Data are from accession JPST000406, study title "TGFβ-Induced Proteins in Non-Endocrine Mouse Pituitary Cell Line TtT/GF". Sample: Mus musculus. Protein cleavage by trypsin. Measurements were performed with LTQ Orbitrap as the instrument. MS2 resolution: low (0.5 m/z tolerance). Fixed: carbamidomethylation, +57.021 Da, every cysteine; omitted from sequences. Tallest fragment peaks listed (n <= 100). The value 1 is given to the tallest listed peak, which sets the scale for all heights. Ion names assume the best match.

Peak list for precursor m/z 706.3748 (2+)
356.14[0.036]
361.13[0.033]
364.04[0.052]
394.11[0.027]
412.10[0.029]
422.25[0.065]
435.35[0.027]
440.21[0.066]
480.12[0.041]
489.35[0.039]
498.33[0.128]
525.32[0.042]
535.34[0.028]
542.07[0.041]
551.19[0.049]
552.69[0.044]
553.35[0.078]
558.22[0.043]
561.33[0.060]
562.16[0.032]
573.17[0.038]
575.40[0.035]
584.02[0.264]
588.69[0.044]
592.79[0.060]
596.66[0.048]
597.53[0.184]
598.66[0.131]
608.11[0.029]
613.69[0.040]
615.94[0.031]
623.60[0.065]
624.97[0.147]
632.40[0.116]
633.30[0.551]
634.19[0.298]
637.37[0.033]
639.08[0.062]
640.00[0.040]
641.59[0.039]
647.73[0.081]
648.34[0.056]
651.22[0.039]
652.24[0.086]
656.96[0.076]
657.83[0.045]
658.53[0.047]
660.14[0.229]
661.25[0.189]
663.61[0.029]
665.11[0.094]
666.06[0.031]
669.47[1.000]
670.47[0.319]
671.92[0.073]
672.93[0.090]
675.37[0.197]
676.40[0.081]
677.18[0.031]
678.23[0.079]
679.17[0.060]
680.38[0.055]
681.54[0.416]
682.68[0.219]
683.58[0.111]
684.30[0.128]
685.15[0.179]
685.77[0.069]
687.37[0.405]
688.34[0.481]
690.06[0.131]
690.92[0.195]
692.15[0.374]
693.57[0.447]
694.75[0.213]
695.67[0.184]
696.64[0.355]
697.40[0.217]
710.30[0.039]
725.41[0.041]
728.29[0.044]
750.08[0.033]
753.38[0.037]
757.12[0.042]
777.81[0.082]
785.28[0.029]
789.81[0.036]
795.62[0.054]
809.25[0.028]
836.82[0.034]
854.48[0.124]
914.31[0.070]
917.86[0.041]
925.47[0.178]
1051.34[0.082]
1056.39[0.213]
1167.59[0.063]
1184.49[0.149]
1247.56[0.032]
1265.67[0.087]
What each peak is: 361.13 y3 +TLK, 498.33 y4 +H, 597.53 y5 +V, 725.41 y6 +Q, 854.48 y7 +E, 925.47 y8 +A, 1056.39 y9 +M, 1184.49 y10 +Q, 356.14 b3 +VQQ, 558.22 b5 +MA, 687.37 b6 +E, 914.31 b8 +QV, 1051.34 b9 +H, 1265.67 b11 +TL, 633.30 b11^2+, 1167.59 y10-NH3, 1247.56 b11-H2O
Rank 1: VQQMAEQVHTLK
Confidence: near certain
Mods: none
Formula: C60H102N18O19S
Mass error: +4.3 ppm
Explained intensity: 20%
Bonds covered: 9 of 11
Measured neutral mass: 1410.735 Da